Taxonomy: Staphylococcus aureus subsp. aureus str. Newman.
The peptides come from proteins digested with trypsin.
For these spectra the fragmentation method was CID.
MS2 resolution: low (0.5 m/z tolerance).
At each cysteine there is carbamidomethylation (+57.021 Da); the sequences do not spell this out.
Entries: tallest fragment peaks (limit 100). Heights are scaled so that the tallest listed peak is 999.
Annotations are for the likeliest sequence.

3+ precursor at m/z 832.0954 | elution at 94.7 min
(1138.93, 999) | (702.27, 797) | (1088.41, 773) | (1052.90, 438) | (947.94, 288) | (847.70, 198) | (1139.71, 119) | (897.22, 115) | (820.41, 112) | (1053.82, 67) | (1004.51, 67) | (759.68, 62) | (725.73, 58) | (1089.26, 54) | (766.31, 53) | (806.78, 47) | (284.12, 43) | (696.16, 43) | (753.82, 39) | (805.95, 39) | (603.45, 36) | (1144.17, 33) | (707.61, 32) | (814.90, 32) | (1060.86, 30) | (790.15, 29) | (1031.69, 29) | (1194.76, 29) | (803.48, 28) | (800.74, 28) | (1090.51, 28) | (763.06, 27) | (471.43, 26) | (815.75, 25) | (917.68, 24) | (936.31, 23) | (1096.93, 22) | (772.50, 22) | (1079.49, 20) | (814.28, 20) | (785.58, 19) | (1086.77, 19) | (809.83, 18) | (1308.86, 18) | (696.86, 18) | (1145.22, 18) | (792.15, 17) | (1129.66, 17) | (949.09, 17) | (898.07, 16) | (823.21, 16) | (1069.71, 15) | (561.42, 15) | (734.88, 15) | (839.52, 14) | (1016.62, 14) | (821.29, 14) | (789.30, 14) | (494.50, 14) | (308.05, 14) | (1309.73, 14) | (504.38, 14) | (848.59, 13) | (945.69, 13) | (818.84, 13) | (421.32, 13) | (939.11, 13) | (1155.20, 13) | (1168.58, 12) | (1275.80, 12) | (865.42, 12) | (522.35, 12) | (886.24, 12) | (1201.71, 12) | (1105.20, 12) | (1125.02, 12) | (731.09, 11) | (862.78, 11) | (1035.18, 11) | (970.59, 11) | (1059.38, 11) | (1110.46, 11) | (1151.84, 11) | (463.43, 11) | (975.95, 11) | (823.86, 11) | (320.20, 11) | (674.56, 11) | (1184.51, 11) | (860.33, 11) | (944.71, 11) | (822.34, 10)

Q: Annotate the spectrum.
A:
y_4	471.43
y_14(2+)	790.15
y_15(2+) +D	847.70
y_16(2+) +V	897.22
y_17(2+) +T	947.94
y_19(2+) +PL	1052.90
y_20(2+) +A	1088.41
y_21(2+) +T	1138.93
b_6 or y_19(3+)	702.27

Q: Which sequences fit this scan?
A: {"W(+31.99)TAPLTVDETVYAQSLTDKPVK": 0.90}

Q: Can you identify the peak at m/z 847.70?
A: The signal at m/z 847.70 corresponds to y_15(2+), namely the last 15 residues (DETVYAQSLTDKPVK), charge 2+.